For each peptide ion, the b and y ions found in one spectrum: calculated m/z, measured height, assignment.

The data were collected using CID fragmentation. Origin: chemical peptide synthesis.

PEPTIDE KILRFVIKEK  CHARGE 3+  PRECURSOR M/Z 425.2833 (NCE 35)
(573.374, 100%) <y9^2>
(564.369, 71%) <b9^2>
(516.832, 45%) <y8^2>
(517.334, 45%) <y4>
(499.847, 18%) <b8^2>
(147.113, 6%) <y1>
(404.250, 5%) <y3>
(379.258, 5%) <b6^2>
(382.239, 4%) <y6^2>
(870.592, 4%) <b7>
(276.155, 3%) <y2>
(511.371, 3%) <b4>
(242.186, 3%) <b2>
(256.189, 2%) <b4^2>
(460.290, 2%) <y7^2>
(757.508, 2%) <b6>
(259.171, 1%) <y4^2>
(355.270, 1%) <b3>
(308.705, 1%) <y5^2>
(658.440, 1%) <b5>
(616.403, 1%) <y5>
(763.471, 1%) <y6>
(178.139, 1%) <b3^2>
(998.687, 1%) <b8>
(919.572, 1%) <y7>

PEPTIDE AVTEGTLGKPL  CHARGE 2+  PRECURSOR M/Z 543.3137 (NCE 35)
(857.473, 100%) <b9>
(229.155, 55%) <y2>
(414.271, 15%) <y4>
(458.225, 14%) <b5>
(458.261, 14%) <y9^2>
(672.356, 13%) <b7>
(915.515, 12%) <y9>
(729.378, 9%) <b8>
(685.424, 7%) <y7>
(357.250, 7%) <y3>
(814.467, 4%) <y8>
(527.355, 4%) <y5>
(477.766, 4%) <b10^2>
(559.272, 3%) <b6>
(401.203, 2%) <b4>
(628.403, 2%) <y6>
(272.160, 1%) <b3>
(507.795, 1%) <y10^2>
(171.113, 1%) <b2>
(429.240, 1%) <b9^2>
(1014.583, 1%) <y10>

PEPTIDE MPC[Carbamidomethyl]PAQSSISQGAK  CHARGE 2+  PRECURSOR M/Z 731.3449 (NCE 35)
(1073.559, 100%) <y11>
(617.298, 79%) <y12^2>
(665.825, 40%) <y13^2>
(389.131, 26%) <b3>
(389.209, 26%) <y8^2>
(777.410, 23%) <y8>
(1233.589, 17%) <y12>
(905.469, 10%) <y9>
(490.262, 10%) <y5>
(690.378, 9%) <y7>
(976.506, 8%) <y10>
(685.280, 6%) <b6>
(537.283, 5%) <y11^2>
(603.346, 5%) <y6>
(972.428, 4%) <b9>
(557.221, 4%) <b5>
(486.184, 3%) <b4>
(1315.577, 3%) <b13>
(275.171, 3%) <y3>
(1187.518, 2%) <b11>
(1330.642, 2%) <y13>
(1059.460, 1%) <b10>
(403.230, 1%) <y4>
(488.757, 1%) <y10^2>
(859.344, 1%) <b8>
(772.312, 1%) <b7>
(229.101, 1%) <b2>
(1244.540, 1%) <b12>
(453.238, 1%) <y9^2>
(218.150, 1%) <y2>

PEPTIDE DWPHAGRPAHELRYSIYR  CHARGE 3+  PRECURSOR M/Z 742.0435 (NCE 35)
(485.777, 100%) <y7^2>
(702.873, 67%) <y11^2>
(1025.506, 39%) <b17^2>
(607.262, 23%) <b5>
(701.362, 23%) <y5>
(1254.576, 22%) <b11>
(684.334, 20%) <b12^2>
(913.482, 13%) <y15^2>
(809.434, 11%) <y13^2>
(844.953, 11%) <y14^2>
(820.385, 10%) <b7>
(627.792, 10%) <b11^2>
(654.346, 7%) <y10^2>
(538.298, 6%) <y4>
(618.828, 6%) <y9^2>
(962.008, 6%) <y16^2>
(943.974, 6%) <b16^2>
(762.384, 5%) <b13^2>
(664.284, 5%) <b6>
(970.547, 5%) <y7>
(536.225, 4%) <b4>
(988.475, 4%) <b9>
(429.235, 3%) <y6^2>
(780.923, 3%) <y12^2>
(843.916, 3%) <b14^2>
(1125.534, 3%) <b10>
(563.271, 3%) <b10^2>
(550.298, 3%) <y8^2>
(887.432, 3%) <b15^2>
(338.182, 2%) <y2>
(302.114, 2%) <b2>
(857.463, 2%) <y6>
(451.266, 2%) <y3>
(917.438, 2%) <b8>
(399.166, 1%) <b3>
(304.135, 1%) <b5^2>
(1236.648, 1%) <y9>
(1307.686, 1%) <y10>
(410.696, 1%) <b7^2>
(459.222, 1%) <b8^2>
(1099.589, 1%) <y8>
(1404.738, 1%) <y11>
(226.137, 1%) <y3^2>
(1367.660, 1%) <b12>
(1560.839, 1%) <y12>
(1686.825, 1%) <b14>

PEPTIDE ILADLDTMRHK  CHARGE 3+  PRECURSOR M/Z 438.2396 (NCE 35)
(543.772, 100%) <y9^2>
(600.314, 39%) <y10^2>
(227.175, 24%) <b2>
(450.740, 7%) <y7^2>
(508.253, 3%) <y8^2>
(336.684, 3%) <y5^2>
(413.239, 2%) <b4>
(583.803, 2%) <b10^2>
(641.350, 1%) <b6>
(298.213, 1%) <b3>
(394.198, 1%) <y6^2>
(672.361, 1%) <y5>
(526.324, 1%) <b5>
(147.113, 1%) <y1>
(571.313, 1%) <y4>
(787.388, 1%) <y6>
(284.172, 1%) <y2>
(515.273, 1%) <b9^2>
(286.160, 1%) <y4^2>
(900.472, 1%) <y7>
(1029.540, 1%) <b9>
(220.640, 1%) <y3^2>
(142.589, 1%) <y2^2>
(742.398, 1%) <b7>
(1015.499, 1%) <y8>

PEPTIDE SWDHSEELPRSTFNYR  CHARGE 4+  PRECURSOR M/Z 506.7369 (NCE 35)
(584.276, 100%) <y14^3>
(520.767, 36%) <y8^2>
(646.303, 23%) <y15^3>
(641.831, 16%) <y10^2>
(492.707, 12%) <b8^2>
(500.248, 12%) <y12^3>
(274.119, 8%) <b2>
(613.237, 7%) <b5>
(713.323, 7%) <b12^2>
(452.225, 6%) <y3>
(577.309, 5%) <y9^2>
(471.237, 5%) <y11^3>
(541.233, 5%) <b9^2>
(545.934, 4%) <y13^3>
(475.885, 4%) <b12^3>
(394.190, 3%) <y6^2>
(436.164, 3%) <b7^2>
(442.202, 3%) <b11^3>
(871.322, 3%) <b7>
(472.241, 3%) <y7^2>
(347.514, 3%) <y8^3>
(749.868, 2%) <y12^2>
(371.643, 2%) <b6^2>
(617.276, 2%) <b15^3>
(338.182, 2%) <y2>
(428.223, 2%) <y10^3>
(385.209, 2%) <y9^3>
(175.119, 2%) <y1>
(787.373, 2%) <y6>
(389.146, 2%) <b3>
(599.294, 2%) <y4>
(526.204, 1%) <b4>
(307.122, 1%) <b5^2>
(300.150, 1%) <y4^2>
(742.279, 1%) <b6>
(662.799, 1%) <b11^2>
(226.616, 1%) <y3^2>
(315.163, 1%) <y7^3>
(700.341, 1%) <y5>
(843.879, 1%) <b14^2>
(619.283, 1%) <b10^2>
(984.406, 1%) <b8>
(818.397, 1%) <y13^2>
(925.411, 1%) <b15^2>
(1324.592, 1%) <b11>
(1237.560, 1%) <b10>
(943.474, 1%) <y7>

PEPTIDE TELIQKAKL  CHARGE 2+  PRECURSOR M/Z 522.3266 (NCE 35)
(231.098, 100%) <b2>
(407.281, 85%) <y7^2>
(813.556, 82%) <y7>
(344.182, 70%) <b3>
(700.472, 68%) <y6>
(456.779, 60%) <b8^2>
(587.388, 57%) <y5>
(784.456, 50%) <b7>
(457.266, 32%) <b4>
(459.329, 25%) <y4>
(260.197, 16%) <y2>
(471.803, 13%) <y8^2>
(331.234, 12%) <y3>
(713.419, 8%) <b6>
(585.324, 5%) <b5>
(912.551, 5%) <b8>
(350.739, 3%) <y6^2>
(942.598, 1%) <y8>
(392.732, 1%) <b7^2>
(294.197, 1%) <y5^2>
(357.213, 1%) <b6^2>

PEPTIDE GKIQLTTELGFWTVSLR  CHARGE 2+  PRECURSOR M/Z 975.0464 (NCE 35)
(965.520, 100%) <y8>
(946.536, 18%) <y16^2>
(908.499, 9%) <y7>
(1078.604, 9%) <y9>
(761.430, 7%) <y6>
(1409.742, 7%) <y12>
(1374.742, 7%) <b12>
(1308.695, 6%) <y11>
(871.488, 6%) <b8>
(831.448, 6%) <b15^2>
(687.874, 5%) <b12^2>
(1207.647, 5%) <y10>
(882.488, 4%) <y15^2>
(375.235, 4%) <y3>
(1522.826, 4%) <y13>
(483.264, 4%) <y8^2>
(1041.594, 3%) <b10>
(984.572, 3%) <b9>
(1475.789, 3%) <b13>
(1188.662, 3%) <b11>
(540.350, 3%) <b5>
(575.351, 3%) <y5>
(1774.974, 3%) <b16>
(742.446, 2%) <b7>
(604.327, 2%) <y10^2>
(641.398, 2%) <b6>
(1574.858, 2%) <b14>
(1650.885, 2%) <y14>
(427.266, 1%) <b4>
(1661.890, 1%) <b15>
(474.303, 1%) <y4>
(521.301, 1%) <b10^2>
(738.398, 1%) <b13^2>
(705.375, 1%) <y12^2>
(436.248, 1%) <b8^2>
(492.790, 1%) <b9^2>
(299.208, 1%) <b3>
(288.203, 1%) <y2>

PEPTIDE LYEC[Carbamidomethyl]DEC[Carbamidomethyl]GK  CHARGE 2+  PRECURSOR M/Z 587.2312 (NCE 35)
(897.308, 100%) <y7>
(768.265, 35%) <y6>
(277.155, 23%) <b2>
(530.689, 16%) <y8^2>
(608.234, 10%) <y5>
(406.197, 8%) <b3>
(449.157, 7%) <y7^2>
(493.208, 7%) <y4>
(1060.371, 6%) <y8>
(364.165, 6%) <y3>
(681.255, 5%) <b5>
(970.328, 3%) <b7>
(566.228, 3%) <b4>
(810.297, 2%) <b6>
(204.134, 2%) <y2>
(1027.350, 1%) <b8>
(384.636, 1%) <y6^2>

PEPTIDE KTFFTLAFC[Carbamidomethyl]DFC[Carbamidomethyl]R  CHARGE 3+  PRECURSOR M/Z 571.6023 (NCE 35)
(597.245, 100%) <y4>
(482.218, 99%) <y3>
(452.676, 93%) <y6^2>
(757.276, 92%) <y5>
(809.456, 87%) <b7>
(558.781, 82%) <b9^2>
(544.736, 53%) <y8^2>
(379.141, 53%) <y5^2>
(488.194, 43%) <y7^2>
(738.419, 40%) <b6>
(616.294, 35%) <b10^2>
(904.344, 33%) <y6>
(405.231, 33%) <b7^2>
(478.766, 33%) <b8^2>
(792.852, 28%) <y12^2>
(956.524, 26%) <b8>
(625.334, 21%) <b5>
(524.287, 18%) <b4>
(335.150, 17%) <y2>
(742.328, 17%) <y11^2>
(769.844, 16%) <b12^2>
(668.794, 14%) <y10^2>
(175.119, 14%) <y1>
(595.260, 10%) <y9^2>
(975.381, 10%) <y7>
(689.829, 9%) <b11^2>
(189.113, 9%) <b3^2>
(299.126, 6%) <y4^2>
(377.218, 6%) <b3>
(313.171, 4%) <b5^2>
(230.150, 3%) <b2>
(241.613, 3%) <y3^2>
(1116.555, 2%) <b9>
(1088.465, 1%) <y8>
(1231.582, 1%) <b10>
(1189.513, 1%) <y9>

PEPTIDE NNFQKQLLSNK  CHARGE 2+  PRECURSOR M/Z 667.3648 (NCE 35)
(348.188, 100%) <y3>
(461.272, 95%) <y4>
(986.542, 85%) <b8>
(830.509, 78%) <y7>
(702.414, 77%) <y6>
(574.356, 69%) <y5>
(553.322, 68%) <y9^2>
(958.568, 68%) <y8>
(376.162, 63%) <b3>
(610.343, 51%) <y10^2>
(1105.636, 50%) <y9>
(873.458, 41%) <b7>
(760.374, 34%) <b6>
(229.093, 27%) <b2>
(261.156, 27%) <y2>
(1073.574, 27%) <b9>
(504.220, 25%) <b4>
(632.315, 19%) <b5>
(1187.617, 18%) <b10>
(594.312, 8%) <b10^2>
(316.661, 3%) <b5^2>
(437.233, 2%) <b7^2>
(351.711, 1%) <y6^2>
(415.758, 1%) <y7^2>
(1219.679, 1%) <y10>

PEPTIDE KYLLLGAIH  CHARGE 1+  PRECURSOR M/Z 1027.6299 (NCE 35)
(872.560, 100%) <b8>
(759.476, 27%) <b7>
(631.418, 8%) <b5>
(899.535, 5%) <y8>
(688.439, 4%) <b6>
(623.388, 3%) <y6>
(510.303, 3%) <y5>
(736.472, 3%) <y7>
(518.334, 3%) <b4>
(397.219, 2%) <y4>
(405.250, 1%) <b3>
(340.198, 1%) <y3>